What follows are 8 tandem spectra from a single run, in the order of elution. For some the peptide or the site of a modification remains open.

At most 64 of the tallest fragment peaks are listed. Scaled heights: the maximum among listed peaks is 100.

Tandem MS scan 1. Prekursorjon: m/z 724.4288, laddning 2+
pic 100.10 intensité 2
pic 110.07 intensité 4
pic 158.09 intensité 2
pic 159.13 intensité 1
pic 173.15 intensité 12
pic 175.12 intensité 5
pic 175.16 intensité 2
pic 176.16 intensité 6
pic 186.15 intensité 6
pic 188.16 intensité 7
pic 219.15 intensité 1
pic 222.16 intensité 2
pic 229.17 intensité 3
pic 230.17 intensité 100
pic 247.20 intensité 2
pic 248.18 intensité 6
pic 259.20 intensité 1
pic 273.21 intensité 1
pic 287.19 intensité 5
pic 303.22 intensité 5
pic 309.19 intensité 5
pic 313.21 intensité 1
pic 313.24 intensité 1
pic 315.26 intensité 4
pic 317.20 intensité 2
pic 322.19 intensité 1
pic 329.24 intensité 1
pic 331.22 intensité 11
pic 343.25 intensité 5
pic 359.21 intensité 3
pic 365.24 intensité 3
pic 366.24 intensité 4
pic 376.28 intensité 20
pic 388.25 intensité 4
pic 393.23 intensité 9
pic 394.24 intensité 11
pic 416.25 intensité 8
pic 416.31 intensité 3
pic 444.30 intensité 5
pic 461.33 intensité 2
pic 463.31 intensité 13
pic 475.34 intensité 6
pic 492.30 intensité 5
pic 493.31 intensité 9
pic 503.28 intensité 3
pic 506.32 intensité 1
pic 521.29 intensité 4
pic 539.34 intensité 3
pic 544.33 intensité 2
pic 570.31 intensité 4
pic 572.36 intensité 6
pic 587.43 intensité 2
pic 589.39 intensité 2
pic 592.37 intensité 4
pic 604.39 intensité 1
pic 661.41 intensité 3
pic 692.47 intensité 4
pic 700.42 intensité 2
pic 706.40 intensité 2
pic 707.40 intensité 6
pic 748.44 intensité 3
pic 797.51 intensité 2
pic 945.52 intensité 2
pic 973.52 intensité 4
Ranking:
1) (tmt)-TLQQSGEVK(tmt) (very high, 98%)
Molecular formula: C57[13C]8H112N14[15N]2O20
Theoretical neutral mass: 1446.8448 Da
Intensity explained: 45%
Protein: Uncharacterized protein (EMIHUDRAFT_253297, R1FB52)
Protein positions: 100-108
Order not fixed by the main ion series: none
Fragment assignments:
pic 100.10 intensité 2 ?
pic 110.07 intensité 4 ?
pic 158.09 intensité 2 ?
pic 159.13 intensité 1 ?
pic 173.15 intensité 12 ?
pic 175.12 intensité 5 ?
pic 175.16 intensité 2 ?
pic 176.16 intensité 6 ?
pic 186.15 intensité 6 ?
pic 188.16 intensité 7 ?
pic 219.15 intensité 1 ?
pic 222.16 intensité 2 ?
pic 229.17 intensité 3 ?
pic 230.17 intensité 100 whole tag
pic 247.20 intensité 2 ?
pic 248.18 intensité 6 ?
pic 259.20 intensité 1 ?
pic 273.21 intensité 1 ?
pic 287.19 intensité 5 ?
pic 303.22 intensité 5 a(1)
pic 309.19 intensité 5 ?
pic 313.21 intensité 1 ?
pic 313.24 intensité 1 ?
pic 315.26 intensité 4 ?
pic 317.20 intensité 2 ?
pic 322.19 intensité 1 ?
pic 329.24 intensité 1 ?
pic 331.22 intensité 11 b(1)
pic 343.25 intensité 5 ?
pic 359.21 intensité 3 ?
pic 365.24 intensité 3 ?
pic 366.24 intensité 4 ?
pic 376.28 intensité 20 y(1)
pic 388.25 intensité 4 ?
pic 393.23 intensité 9 ?
pic 394.24 intensité 11 ?
pic 416.25 intensité 8 ?
pic 416.31 intensité 3 a(2)
pic 444.30 intensité 5 b(2)
pic 461.33 intensité 2 ?
pic 463.31 intensité 13 ?
pic 475.34 intensité 6 y(2)
pic 492.30 intensité 5 ?
pic 493.31 intensité 9 ?
pic 503.28 intensité 3 ?
pic 506.32 intensité 1 ?
pic 521.29 intensité 4 ?
pic 539.34 intensité 3 ?
pic 544.33 intensité 2 ?
pic 570.31 intensité 4 ?
pic 572.36 intensité 6 b(3)
pic 587.43 intensité 2 ?
pic 589.39 intensité 2 ?
pic 592.37 intensité 4 ?
pic 604.39 intensité 1 y(3)
pic 661.41 intensité 3 y(4)
pic 692.47 intensité 4 ?
pic 700.42 intensité 2 b(4)
pic 706.40 intensité 2 ?
pic 707.40 intensité 6 ?
pic 748.44 intensité 3 y(5)
pic 797.51 intensité 2 ?
pic 945.52 intensité 2 a(7)
pic 973.52 intensité 4 b(7)

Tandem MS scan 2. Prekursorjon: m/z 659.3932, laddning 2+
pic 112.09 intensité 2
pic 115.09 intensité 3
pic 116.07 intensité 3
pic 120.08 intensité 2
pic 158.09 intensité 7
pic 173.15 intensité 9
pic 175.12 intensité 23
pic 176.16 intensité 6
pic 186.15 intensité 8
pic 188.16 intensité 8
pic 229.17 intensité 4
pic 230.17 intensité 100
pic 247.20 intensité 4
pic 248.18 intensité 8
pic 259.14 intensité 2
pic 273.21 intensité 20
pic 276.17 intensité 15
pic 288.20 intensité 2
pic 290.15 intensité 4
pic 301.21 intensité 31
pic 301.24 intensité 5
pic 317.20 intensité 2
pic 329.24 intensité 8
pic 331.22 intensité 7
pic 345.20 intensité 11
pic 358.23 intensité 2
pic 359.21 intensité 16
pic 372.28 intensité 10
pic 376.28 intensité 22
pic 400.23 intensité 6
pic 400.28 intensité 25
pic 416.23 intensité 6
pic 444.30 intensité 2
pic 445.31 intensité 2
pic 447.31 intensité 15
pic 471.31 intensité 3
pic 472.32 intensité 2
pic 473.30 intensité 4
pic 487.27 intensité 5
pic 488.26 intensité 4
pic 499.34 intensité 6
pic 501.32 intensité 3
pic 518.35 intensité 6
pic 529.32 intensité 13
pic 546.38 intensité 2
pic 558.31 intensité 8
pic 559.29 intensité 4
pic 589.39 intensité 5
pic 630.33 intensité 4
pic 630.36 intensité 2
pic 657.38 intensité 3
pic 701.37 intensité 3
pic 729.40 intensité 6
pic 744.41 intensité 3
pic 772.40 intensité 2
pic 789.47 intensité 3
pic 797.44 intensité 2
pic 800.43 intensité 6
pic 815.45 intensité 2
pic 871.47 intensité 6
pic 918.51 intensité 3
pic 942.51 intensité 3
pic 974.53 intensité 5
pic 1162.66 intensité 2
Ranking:
1) (tmt)-AVEEAAAAK(tmt) (high, 90%)
Molecular formula: C52[13C]8H102N12[15N]2O18
Theoretical neutral mass: 1316.7706 Da
Intensity explained: 53%
Order not fixed by the main ion series: E4-A5
Fragment assignments:
pic 112.09 intensité 2 ?
pic 115.09 intensité 3 ?
pic 116.07 intensité 3 ?
pic 120.08 intensité 2 ?
pic 158.09 intensité 7 ?
pic 173.15 intensité 9 ?
pic 175.12 intensité 23 ?
pic 176.16 intensité 6 ?
pic 186.15 intensité 8 ?
pic 188.16 intensité 8 ?
pic 229.17 intensité 4 ?
pic 230.17 intensité 100 whole tag
pic 247.20 intensité 4 ?
pic 248.18 intensité 8 ?
pic 259.14 intensité 2 ?
pic 273.21 intensité 20 a(1)
pic 276.17 intensité 15 ?
pic 288.20 intensité 2 ?
pic 290.15 intensité 4 ?
pic 301.21 intensité 31 b(1)
pic 301.24 intensité 5 ?
pic 317.20 intensité 2 ?
pic 329.24 intensité 8 ?
pic 331.22 intensité 7 ?
pic 345.20 intensité 11 ?
pic 358.23 intensité 2 ?
pic 359.21 intensité 16 ?
pic 372.28 intensité 10 a(2)
pic 376.28 intensité 22 y(1)
pic 400.23 intensité 6 ?
pic 400.28 intensité 25 b(2)
pic 416.23 intensité 6 ?
pic 444.30 intensité 2 ?
pic 445.31 intensité 2 ?
pic 447.31 intensité 15 y(2)
pic 471.31 intensité 3 ?
pic 472.32 intensité 2 ?
pic 473.30 intensité 4 ?
pic 487.27 intensité 5 ?
pic 488.26 intensité 4 ?
pic 499.34 intensité 6 ?
pic 501.32 intensité 3 a(3)
pic 518.35 intensité 6 y(3)
pic 529.32 intensité 13 b(3)
pic 546.38 intensité 2 ?
pic 558.31 intensité 8 ?
pic 559.29 intensité 4 ?
pic 589.39 intensité 5 y(4)
pic 630.33 intensité 4 ?
pic 630.36 intensité 2 ?
pic 657.38 intensité 3 ?
pic 701.37 intensité 3 ?
pic 729.40 intensité 6 b(5)
pic 744.41 intensité 3 ?
pic 772.40 intensité 2 ?
pic 789.47 intensité 3 y(6)
pic 797.44 intensité 2 ?
pic 800.43 intensité 6 b(6)
pic 815.45 intensité 2 ?
pic 871.47 intensité 6 b(7)
pic 918.51 intensité 3 y(7)
pic 942.51 intensité 3 b(8)
pic 974.53 intensité 5 ?
pic 1162.66 intensité 2 ?
Probably co-isolated: (tmt)-DAAAVSAVETR/2 at m/z 659.86, with y(1) 175.12, y(2) 276.17, b(2) 416.23, b(3) 487.27, b(4) 558.31, b(5) 657.38, b(6) 744.41, b(7) 815.45, y(10) 974.53

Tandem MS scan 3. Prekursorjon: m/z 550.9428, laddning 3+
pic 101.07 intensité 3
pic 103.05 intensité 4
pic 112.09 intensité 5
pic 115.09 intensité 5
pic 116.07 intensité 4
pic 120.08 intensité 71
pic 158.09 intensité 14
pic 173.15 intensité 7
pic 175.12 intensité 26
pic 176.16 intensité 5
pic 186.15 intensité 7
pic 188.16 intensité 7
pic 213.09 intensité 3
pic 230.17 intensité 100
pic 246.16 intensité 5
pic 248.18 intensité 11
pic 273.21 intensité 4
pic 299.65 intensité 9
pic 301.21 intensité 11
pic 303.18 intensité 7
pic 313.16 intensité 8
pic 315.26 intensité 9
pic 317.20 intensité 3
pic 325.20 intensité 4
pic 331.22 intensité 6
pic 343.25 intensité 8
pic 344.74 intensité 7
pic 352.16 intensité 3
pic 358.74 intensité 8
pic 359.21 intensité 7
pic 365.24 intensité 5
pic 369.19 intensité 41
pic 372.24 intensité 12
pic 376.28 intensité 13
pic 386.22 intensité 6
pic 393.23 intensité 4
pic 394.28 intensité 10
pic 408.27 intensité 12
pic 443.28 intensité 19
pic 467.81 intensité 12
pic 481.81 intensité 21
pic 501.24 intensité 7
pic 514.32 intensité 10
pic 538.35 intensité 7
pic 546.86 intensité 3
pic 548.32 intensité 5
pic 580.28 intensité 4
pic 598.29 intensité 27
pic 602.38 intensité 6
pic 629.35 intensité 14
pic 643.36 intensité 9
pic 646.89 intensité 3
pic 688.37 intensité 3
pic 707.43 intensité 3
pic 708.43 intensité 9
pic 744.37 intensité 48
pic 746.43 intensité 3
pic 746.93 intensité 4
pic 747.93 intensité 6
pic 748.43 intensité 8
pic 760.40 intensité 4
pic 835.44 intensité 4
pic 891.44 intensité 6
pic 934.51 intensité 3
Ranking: unidentified

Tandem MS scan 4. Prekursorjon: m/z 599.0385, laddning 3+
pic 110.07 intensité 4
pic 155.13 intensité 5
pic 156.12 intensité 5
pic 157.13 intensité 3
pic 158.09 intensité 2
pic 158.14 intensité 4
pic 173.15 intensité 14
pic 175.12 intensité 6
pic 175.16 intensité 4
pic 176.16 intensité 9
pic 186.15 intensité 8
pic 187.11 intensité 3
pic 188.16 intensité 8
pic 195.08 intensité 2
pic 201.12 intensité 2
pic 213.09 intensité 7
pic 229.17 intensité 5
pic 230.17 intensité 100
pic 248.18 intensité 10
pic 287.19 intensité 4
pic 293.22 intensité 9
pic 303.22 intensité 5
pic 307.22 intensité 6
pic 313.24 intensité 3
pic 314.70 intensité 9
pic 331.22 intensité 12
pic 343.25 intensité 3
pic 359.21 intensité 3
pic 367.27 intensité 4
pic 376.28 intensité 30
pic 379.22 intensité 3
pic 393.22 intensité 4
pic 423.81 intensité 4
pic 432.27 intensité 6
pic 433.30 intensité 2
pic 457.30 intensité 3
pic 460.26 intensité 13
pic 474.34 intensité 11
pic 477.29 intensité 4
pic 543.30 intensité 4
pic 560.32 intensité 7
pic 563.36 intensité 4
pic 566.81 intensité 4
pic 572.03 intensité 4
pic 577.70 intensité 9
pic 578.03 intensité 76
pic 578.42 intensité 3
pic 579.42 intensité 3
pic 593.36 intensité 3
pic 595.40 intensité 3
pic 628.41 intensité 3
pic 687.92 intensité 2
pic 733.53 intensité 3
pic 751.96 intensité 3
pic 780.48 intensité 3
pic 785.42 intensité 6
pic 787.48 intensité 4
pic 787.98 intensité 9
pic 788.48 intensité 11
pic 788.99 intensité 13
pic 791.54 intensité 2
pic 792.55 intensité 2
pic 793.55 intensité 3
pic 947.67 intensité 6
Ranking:
1) (tmt)-VGDAFETIK(tmt)K(tmt) (low, 45%)
Fragment assignments:
pic 110.07 intensité 4 ?
pic 155.13 intensité 5 ?
pic 156.12 intensité 5 ?
pic 157.13 intensité 3 ?
pic 158.09 intensité 2 ?
pic 158.14 intensité 4 ?
pic 173.15 intensité 14 ?
pic 175.12 intensité 6 ?
pic 175.16 intensité 4 ?
pic 176.16 intensité 9 ?
pic 186.15 intensité 8 ?
pic 187.11 intensité 3 ?
pic 188.16 intensité 8 ?
pic 195.08 intensité 2 ?
pic 201.12 intensité 2 ?
pic 213.09 intensité 7 ?
pic 229.17 intensité 5 ?
pic 230.17 intensité 100 whole tag
pic 248.18 intensité 10 ?
pic 287.19 intensité 4 ?
pic 293.22 intensité 9 ?
pic 303.22 intensité 5 ?
pic 307.22 intensité 6 ?
pic 313.24 intensité 3 ?
pic 314.70 intensité 9 ?
pic 331.22 intensité 12 ?
pic 343.25 intensité 3 ?
pic 359.21 intensité 3 ?
pic 367.27 intensité 4 y(2)^2
pic 376.28 intensité 30 y(1)
pic 379.22 intensité 3 ?
pic 393.22 intensité 4 ?
pic 423.81 intensité 4 y(3)^2
pic 432.27 intensité 6 ?
pic 433.30 intensité 2 ?
pic 457.30 intensité 3 ?
pic 460.26 intensité 13 ?
pic 474.34 intensité 11 y(4)^2
pic 477.29 intensité 4 ?
pic 543.30 intensité 4 ?
pic 560.32 intensité 7 ?
pic 563.36 intensité 4 ?
pic 566.81 intensité 4 ?
pic 572.03 intensité 4 ?
pic 577.70 intensité 9 ?
pic 578.03 intensité 76 ?
pic 578.42 intensité 3 ?
pic 579.42 intensité 3 ?
pic 593.36 intensité 3 prec-17^3
pic 595.40 intensité 3 ?
pic 628.41 intensité 3 ?
pic 687.92 intensité 2 ?
pic 733.53 intensité 3 y(2)
pic 751.96 intensité 3 ?
pic 780.48 intensité 3 ?
pic 785.42 intensité 6 ?
pic 787.48 intensité 4 ?
pic 787.98 intensité 9 ?
pic 788.48 intensité 11 ?
pic 788.99 intensité 13 ?
pic 791.54 intensité 2 ?
pic 792.55 intensité 2 ?
pic 793.55 intensité 3 ?
pic 947.67 intensité 6 y(4)

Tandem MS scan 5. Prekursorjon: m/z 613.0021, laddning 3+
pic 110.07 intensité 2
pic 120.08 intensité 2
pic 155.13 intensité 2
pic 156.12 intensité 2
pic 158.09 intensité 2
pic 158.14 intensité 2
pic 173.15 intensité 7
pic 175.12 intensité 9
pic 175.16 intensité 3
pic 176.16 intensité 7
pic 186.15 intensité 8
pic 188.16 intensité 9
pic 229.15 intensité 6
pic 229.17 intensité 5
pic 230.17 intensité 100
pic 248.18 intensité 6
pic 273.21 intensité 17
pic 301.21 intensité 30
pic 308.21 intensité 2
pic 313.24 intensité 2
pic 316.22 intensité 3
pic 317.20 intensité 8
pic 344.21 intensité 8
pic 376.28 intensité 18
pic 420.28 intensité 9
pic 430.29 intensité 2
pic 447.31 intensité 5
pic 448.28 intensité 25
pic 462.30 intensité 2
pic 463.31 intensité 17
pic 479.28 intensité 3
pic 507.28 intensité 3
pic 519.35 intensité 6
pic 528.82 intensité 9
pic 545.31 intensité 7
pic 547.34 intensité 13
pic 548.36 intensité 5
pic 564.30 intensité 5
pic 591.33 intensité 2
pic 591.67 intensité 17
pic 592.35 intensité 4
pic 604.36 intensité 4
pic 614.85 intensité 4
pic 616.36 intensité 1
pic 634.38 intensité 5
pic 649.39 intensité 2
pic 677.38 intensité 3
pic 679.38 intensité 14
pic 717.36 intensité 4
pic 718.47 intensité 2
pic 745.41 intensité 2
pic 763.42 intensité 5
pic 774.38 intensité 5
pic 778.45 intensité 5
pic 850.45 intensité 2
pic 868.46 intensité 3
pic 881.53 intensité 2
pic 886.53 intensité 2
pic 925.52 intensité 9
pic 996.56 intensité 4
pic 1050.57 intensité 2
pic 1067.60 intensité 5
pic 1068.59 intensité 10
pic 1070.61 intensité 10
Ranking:
1) (tmt)-SLDGDGIAAEM(ox)K(tmt)R (moderate, 75%)
Fragment assignments:
pic 110.07 intensité 2 ?
pic 120.08 intensité 2 ?
pic 155.13 intensité 2 ?
pic 156.12 intensité 2 ?
pic 158.09 intensité 2 y(1)-17
pic 158.14 intensité 2 ?
pic 173.15 intensité 7 ?
pic 175.12 intensité 9 y(1)
pic 175.16 intensité 3 ?
pic 176.16 intensité 7 ?
pic 186.15 intensité 8 ?
pic 188.16 intensité 9 ?
pic 229.15 intensité 6 ?
pic 229.17 intensité 5 ?
pic 230.17 intensité 100 whole tag
pic 248.18 intensité 6 ?
pic 273.21 intensité 17 ?
pic 301.21 intensité 30 ?
pic 308.21 intensité 2 ?
pic 313.24 intensité 2 ?
pic 316.22 intensité 3 ?
pic 317.20 intensité 8 b(1)
pic 344.21 intensité 8 ?
pic 376.28 intensité 18 ?
pic 420.28 intensité 9 ?
pic 430.29 intensité 2 b(2)
pic 447.31 intensité 5 ?
pic 448.28 intensité 25 ?
pic 462.30 intensité 2 ?
pic 463.31 intensité 17 ?
pic 479.28 intensité 3 ?
pic 507.28 intensité 3 ?
pic 519.35 intensité 6 ?
pic 528.82 intensité 9 ?
pic 545.31 intensité 7 b(3)
pic 547.34 intensité 13 ?
pic 548.36 intensité 5 ?
pic 564.30 intensité 5 ?
pic 591.33 intensité 2 ?
pic 591.67 intensité 17 prec-64^3
pic 592.35 intensité 4 ?
pic 604.36 intensité 4 ?
pic 614.85 intensité 4 ?
pic 616.36 intensité 1 ?
pic 634.38 intensité 5 ?
pic 649.39 intensité 2 ?
pic 677.38 intensité 3 ?
pic 679.38 intensité 14 ?
pic 717.36 intensité 4 b(5)
pic 718.47 intensité 2 ?
pic 745.41 intensité 2 ?
pic 763.42 intensité 5 ?
pic 774.38 intensité 5 b(6)
pic 778.45 intensité 5 ?
pic 850.45 intensité 2 ?
pic 868.46 intensité 3 ?
pic 881.53 intensité 2 ?
pic 886.53 intensité 2 y(6)-64
pic 925.52 intensité 9 ?
pic 996.56 intensité 4 ?
pic 1050.57 intensité 2 ?
pic 1067.60 intensité 5 ?
pic 1068.59 intensité 10 ?
pic 1070.61 intensité 10 ?
Probably co-isolated: (tmt)-NYGITAK(tmt)/2 at m/z 612.87, with y(1) 376.28, y(2) 447.31, b(2) 507.28, y(3) 548.36, b(3) 564.30, b(4) 677.38, y(5) 718.47, y(6) 881.53

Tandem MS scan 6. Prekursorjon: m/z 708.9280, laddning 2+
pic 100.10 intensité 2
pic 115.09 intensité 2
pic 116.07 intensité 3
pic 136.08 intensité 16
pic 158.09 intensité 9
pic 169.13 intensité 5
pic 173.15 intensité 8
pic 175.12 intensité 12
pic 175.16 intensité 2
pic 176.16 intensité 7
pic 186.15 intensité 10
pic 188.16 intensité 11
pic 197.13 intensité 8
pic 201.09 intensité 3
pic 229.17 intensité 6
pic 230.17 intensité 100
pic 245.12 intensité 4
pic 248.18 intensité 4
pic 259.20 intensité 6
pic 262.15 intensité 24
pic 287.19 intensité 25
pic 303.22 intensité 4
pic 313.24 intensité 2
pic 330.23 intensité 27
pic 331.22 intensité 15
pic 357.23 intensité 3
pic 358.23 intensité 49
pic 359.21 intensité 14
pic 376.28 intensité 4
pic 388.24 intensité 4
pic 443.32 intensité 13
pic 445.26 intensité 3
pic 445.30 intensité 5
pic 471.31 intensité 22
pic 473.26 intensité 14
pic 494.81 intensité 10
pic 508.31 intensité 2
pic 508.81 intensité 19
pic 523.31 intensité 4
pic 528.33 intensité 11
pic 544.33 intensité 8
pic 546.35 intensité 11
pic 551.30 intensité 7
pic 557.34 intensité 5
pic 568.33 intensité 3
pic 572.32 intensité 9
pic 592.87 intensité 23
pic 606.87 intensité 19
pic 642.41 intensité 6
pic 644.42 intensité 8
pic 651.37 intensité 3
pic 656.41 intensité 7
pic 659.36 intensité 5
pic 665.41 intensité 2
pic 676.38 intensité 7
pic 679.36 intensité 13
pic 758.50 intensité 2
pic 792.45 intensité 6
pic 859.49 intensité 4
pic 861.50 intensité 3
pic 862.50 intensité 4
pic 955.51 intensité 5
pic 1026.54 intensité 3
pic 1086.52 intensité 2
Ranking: not identified
Part of the spectrum fits: (tmt)-TGYQLYAESR/2 at m/z 708.87, with y(1) 175.12, y(2) 262.15, b(2) 388.24, b(3) 551.30, b(4) 679.36, b(5) 792.45, b(6) 955.51, b(7) 1026.54, y(9) 1086.52

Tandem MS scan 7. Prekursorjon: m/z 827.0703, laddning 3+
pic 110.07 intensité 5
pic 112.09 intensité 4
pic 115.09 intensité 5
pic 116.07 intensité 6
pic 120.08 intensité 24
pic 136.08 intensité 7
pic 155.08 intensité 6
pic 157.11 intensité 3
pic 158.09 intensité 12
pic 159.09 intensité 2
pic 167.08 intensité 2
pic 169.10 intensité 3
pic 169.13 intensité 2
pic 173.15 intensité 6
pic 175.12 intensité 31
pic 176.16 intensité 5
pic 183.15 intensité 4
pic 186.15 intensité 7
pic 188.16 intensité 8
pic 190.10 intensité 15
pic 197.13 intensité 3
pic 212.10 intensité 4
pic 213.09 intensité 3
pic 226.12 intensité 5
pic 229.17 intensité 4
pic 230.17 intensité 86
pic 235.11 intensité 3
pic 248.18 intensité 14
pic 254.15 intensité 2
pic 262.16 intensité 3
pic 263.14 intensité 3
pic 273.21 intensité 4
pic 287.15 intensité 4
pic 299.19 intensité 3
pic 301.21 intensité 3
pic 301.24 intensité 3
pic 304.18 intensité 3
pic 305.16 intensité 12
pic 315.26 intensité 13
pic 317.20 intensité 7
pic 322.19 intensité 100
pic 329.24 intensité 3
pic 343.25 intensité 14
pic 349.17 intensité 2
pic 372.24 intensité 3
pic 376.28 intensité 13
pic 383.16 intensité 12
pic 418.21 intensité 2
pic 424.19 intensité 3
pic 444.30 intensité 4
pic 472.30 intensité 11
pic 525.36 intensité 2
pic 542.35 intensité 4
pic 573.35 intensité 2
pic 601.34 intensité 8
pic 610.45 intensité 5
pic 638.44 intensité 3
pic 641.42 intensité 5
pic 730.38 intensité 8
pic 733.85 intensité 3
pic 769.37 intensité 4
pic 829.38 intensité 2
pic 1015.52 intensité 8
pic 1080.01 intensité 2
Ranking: unassigned

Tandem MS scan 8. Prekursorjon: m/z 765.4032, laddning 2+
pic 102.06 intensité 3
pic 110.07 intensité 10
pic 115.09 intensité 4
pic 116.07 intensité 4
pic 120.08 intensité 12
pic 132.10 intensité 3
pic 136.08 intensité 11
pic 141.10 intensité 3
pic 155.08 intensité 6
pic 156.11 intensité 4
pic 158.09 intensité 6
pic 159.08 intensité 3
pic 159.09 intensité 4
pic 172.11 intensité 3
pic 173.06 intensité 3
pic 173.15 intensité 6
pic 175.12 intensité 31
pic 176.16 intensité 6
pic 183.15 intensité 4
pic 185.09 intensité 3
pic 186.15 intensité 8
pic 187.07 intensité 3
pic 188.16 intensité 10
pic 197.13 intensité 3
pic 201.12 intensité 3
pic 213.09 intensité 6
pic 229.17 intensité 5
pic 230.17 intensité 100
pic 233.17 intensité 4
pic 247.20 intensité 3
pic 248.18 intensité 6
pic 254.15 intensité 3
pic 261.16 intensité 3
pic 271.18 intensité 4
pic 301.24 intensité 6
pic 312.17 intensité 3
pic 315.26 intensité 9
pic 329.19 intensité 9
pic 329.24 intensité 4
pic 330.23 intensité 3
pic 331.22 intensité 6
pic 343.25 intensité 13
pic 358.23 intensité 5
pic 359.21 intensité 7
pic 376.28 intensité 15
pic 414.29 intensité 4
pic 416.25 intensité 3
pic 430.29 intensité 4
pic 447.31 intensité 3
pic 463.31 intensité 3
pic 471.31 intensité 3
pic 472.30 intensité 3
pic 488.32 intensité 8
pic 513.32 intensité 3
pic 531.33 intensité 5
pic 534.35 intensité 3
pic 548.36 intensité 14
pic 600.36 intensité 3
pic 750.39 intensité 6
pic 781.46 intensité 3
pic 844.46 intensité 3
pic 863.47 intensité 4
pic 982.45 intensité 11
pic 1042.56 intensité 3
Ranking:
1) (tmt)-WSNSYDIFIR (low, 50%)
Fragment assignments:
pic 102.06 intensité 3 ?
pic 110.07 intensité 10 ?
pic 115.09 intensité 4 ?
pic 116.07 intensité 4 ?
pic 120.08 intensité 12 F immonium
pic 132.10 intensité 3 ?
pic 136.08 intensité 11 Y immonium
pic 141.10 intensité 3 ?
pic 155.08 intensité 6 ?
pic 156.11 intensité 4 ?
pic 158.09 intensité 6 y(1)-17
pic 159.08 intensité 3 ?
pic 159.09 intensité 4 W immonium
pic 172.11 intensité 3 ?
pic 173.06 intensité 3 ?
pic 173.15 intensité 6 ?
pic 175.12 intensité 31 y(1)
pic 176.16 intensité 6 ?
pic 183.15 intensité 4 ?
pic 185.09 intensité 3 ?
pic 186.15 intensité 8 ?
pic 187.07 intensité 3 ?
pic 188.16 intensité 10 ?
pic 197.13 intensité 3 ?
pic 201.12 intensité 3 ?
pic 213.09 intensité 6 ?
pic 229.17 intensité 5 ?
pic 230.17 intensité 100 whole tag
pic 233.17 intensité 4 ?
pic 247.20 intensité 3 ?
pic 248.18 intensité 6 ?
pic 254.15 intensité 3 ?
pic 261.16 intensité 3 ?
pic 271.18 intensité 4 y(2)-17
pic 301.24 intensité 6 ?
pic 312.17 intensité 3 ?
pic 315.26 intensité 9 ?
pic 329.19 intensité 9 ?
pic 329.24 intensité 4 ?
pic 330.23 intensité 3 ?
pic 331.22 intensité 6 ?
pic 343.25 intensité 13 ?
pic 358.23 intensité 5 ?
pic 359.21 intensité 7 ?
pic 376.28 intensité 15 ?
pic 414.29 intensité 4 ?
pic 416.25 intensité 3 b(1)
pic 430.29 intensité 4 ?
pic 447.31 intensité 3 ?
pic 463.31 intensité 3 ?
pic 471.31 intensité 3 ?
pic 472.30 intensité 3 ?
pic 488.32 intensité 8 ?
pic 513.32 intensité 3 ?
pic 531.33 intensité 5 y(4)-17
pic 534.35 intensité 3 ?
pic 548.36 intensité 14 y(4)
pic 600.36 intensité 3 ?
pic 750.39 intensité 6 ?
pic 781.46 intensité 3 ?
pic 844.46 intensité 3 ?
pic 863.47 intensité 4 ?
pic 982.45 intensité 11 b(6)
pic 1042.56 intensité 3 ?

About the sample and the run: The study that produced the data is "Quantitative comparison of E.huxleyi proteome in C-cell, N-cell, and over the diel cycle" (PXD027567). Species: Emiliania huxleyi. Protease: trypsin. Fragmentation: HCD; instrument: Q Exactive HF.